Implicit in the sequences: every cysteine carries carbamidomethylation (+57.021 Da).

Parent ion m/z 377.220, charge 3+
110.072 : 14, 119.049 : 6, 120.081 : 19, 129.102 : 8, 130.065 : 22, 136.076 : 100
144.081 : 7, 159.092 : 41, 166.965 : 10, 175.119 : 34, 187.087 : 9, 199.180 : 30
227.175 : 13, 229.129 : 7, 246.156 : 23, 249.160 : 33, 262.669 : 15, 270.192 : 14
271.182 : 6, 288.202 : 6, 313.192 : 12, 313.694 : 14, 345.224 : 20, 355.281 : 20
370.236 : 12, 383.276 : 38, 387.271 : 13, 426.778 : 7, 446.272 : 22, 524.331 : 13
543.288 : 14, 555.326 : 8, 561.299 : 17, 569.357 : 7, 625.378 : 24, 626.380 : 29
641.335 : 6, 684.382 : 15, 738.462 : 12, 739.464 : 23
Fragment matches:
- Imm-W, 159.092
- y1, 175.119
- y2-NH3, 229.129
- y2, 246.156
- b2, 270.192
- y3, 345.224
- a3, 355.281
- b3, 383.276
- y4, 446.272
- y5-H2O, 543.288
- y5, 561.299
- b4, 569.357
- b5, 684.382
Peptide: RLLWDTVAR
Confidence: 99%
Modifications: none
Formula: C51H84N16O13
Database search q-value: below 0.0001
Species: Mus musculus
Neutral mass: 1128.638 Da
Order taken from the database: R1-L2
Likely interfering peptide: YIILTHVIR (3+), giving y2 288.202, y3 387.271, y4 524.331, y5 625.378, y6 738.462

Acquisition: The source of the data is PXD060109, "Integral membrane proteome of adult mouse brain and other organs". Source organism: Mus musculus. Recorded for this sample: genotype: wild type; material: lung; extract: integral membrane fraction (carbonate-extracted); time: adult. The proteins were cleaved with trypsin.